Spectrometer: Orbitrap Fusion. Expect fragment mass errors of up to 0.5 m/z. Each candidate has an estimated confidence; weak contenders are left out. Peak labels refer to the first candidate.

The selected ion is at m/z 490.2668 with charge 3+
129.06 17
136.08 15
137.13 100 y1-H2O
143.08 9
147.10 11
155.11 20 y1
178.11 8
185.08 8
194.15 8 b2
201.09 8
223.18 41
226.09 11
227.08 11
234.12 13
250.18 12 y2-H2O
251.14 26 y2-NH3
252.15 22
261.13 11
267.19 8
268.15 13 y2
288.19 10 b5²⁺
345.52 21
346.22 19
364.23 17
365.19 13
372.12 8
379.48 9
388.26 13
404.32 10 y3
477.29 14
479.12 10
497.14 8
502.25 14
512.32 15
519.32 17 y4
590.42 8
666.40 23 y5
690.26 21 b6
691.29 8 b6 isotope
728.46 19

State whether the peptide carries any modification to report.
Yes, this peptide carries a heavy SILAC label on K2, a heavy SILAC label on K10 and a heavy SILAC label on K12.

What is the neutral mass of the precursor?
Neutral mass: 1467.779 Da; formula: (m/z − 1.00728) × 3.

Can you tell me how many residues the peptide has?
12 residues in total.

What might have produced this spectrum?
GK(+8)EHDDIFDK(+8)LK(+8)
Match probability: 0.99